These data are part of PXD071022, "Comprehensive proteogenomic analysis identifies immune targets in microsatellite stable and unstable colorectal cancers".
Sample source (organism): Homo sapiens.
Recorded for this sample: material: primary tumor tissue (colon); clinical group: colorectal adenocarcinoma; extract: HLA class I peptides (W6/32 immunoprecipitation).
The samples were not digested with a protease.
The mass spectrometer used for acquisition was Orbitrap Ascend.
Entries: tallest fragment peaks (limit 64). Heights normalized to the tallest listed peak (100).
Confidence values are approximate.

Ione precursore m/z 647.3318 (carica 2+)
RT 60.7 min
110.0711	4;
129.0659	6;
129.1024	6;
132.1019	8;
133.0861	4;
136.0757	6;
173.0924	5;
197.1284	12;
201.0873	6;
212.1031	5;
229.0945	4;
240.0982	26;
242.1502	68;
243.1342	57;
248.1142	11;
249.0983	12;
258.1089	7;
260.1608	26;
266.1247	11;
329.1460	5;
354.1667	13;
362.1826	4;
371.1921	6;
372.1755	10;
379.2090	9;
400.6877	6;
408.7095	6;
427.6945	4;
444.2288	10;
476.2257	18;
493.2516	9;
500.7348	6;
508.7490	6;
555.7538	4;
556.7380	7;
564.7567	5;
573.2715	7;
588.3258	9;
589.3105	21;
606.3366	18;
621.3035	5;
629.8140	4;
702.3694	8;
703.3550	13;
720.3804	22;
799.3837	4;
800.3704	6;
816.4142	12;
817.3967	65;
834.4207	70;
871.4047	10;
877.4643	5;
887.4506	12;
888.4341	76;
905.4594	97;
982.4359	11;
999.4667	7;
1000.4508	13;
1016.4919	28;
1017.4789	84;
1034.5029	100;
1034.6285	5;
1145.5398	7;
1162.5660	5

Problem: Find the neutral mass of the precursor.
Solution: By the relation M = (m/z − 1.00728) × 2, M is 1292.649 Da.

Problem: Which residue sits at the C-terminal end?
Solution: Leucine or isoleucine, L/I.

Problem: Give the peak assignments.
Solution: 132.1019 = y1 +L, 260.1608 = y2 +Q, 266.1247 = b2 +QH, 379.2090 = b3 +L, 493.2516 = b4 +N, 606.3366 = b5 +L, 720.3804 = b6 +N, 834.4207 = b7 +N, 905.4594 = b8 +A, 1034.5029 = b9 +E, 1162.5660 = b10 +Q, 242.1502 = y2-H2O, 243.1342 = y2-NH3, 371.1921 = y3-H2O, 372.1755 = y3-NH3, 248.1142 = b2-H2O, 249.0983 = b2-NH3, 362.1826 = b3-NH3, 476.2257 = b4-NH3, 588.3258 = b5-H2O, 589.3105 = b5-NH3, 702.3694 = b6-H2O, 703.3550 = b6-NH3, 816.4142 = b7-H2O, 817.3967 = b7-NH3, 408.7095 = b7-H2O++, 887.4506 = b8-H2O, 888.4341 = b8-NH3, 444.2288 = b8-H2O++, 1016.4919 = b9-H2O, 1017.4789 = b9-NH3, 508.7490 = b9-H2O++, 1145.5398 = b10-NH3, 573.2715 = b10-NH3++, 877.4643 = a8, 173.0924 = internal AE-CO, 201.0873 = internal AE, 229.0945 = internal NN, 240.0982 = internal EQ-H2O, 258.1089 = internal EQ, 329.1460 = internal AEQ, 110.0711 = imm(H)

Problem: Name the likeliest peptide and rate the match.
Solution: QHLNLNNAEQL
Est. probability: 99%
Next best: none close

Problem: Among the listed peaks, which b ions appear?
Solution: b2, b3, b4, b5, b6, b7, b8, b9 and b10.

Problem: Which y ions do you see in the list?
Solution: y1 and y2.

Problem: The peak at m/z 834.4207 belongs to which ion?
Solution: At m/z 834.4207: b7, corresponding to the first 7 residues (QHLNLNN), charge 1+.